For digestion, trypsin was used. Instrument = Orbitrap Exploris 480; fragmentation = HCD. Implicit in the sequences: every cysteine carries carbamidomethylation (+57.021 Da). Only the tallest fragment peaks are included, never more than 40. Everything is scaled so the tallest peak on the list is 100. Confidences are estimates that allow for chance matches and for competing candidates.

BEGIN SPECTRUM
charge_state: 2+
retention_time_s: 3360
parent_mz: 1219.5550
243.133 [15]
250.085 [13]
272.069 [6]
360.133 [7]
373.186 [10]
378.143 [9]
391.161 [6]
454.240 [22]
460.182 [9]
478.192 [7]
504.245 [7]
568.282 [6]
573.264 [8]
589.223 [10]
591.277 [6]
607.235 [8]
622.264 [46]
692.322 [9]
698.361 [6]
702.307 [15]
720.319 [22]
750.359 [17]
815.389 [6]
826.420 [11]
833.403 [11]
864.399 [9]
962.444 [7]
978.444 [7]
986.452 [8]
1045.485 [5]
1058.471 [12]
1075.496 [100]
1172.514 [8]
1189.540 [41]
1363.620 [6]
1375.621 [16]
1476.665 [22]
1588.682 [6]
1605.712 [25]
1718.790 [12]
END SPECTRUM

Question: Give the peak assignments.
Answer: 250.085 -> y2 +CA, 378.143 -> y3 +Q, 622.264 -> y5 +PF, 750.359 -> y6 +K, 864.399 -> y7 +N, 978.444 -> y8 +N, 1075.496 -> y9 +P, 1189.540 -> y10 +N, 1375.621 -> y11 +W, 1476.665 -> y12 +T, 1605.712 -> y13 +E, 1718.790 -> y14 +I, 243.133 -> b2 +IE, 720.319 -> b7, 833.403 -> b8 +I, 962.444 -> b9 +E, 1363.620 -> b12 +TWN, 360.133 -> y3-H2O, 1058.471 -> y9-NH3, 1172.514 -> y10-NH3, 1588.682 -> y13-NH3, 702.307 -> b7-H2O, 815.389 -> b8-H2O, 1045.485 -> b10-H2O, 692.322 -> a7, 373.186 -> int. PFQ, 391.161 -> int. EGGF, 454.240 -> int. PNNK, 698.361 -> int. PNNKPF

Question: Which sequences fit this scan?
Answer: IESEGGFIETWNPNNKPFQCA [very high]

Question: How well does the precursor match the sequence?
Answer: The calculated value is m/z 1219.5577, and the resulting error is -2.2 ppm.

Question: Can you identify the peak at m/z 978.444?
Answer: The peak at m/z 978.444 is the ion y8, which here means the last 8 residues (NNKPFQCA), charge 1+.

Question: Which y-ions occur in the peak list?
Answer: y2, y3, y5, y6, y7, y8, y9, y10, y11, y12, y13 and y14.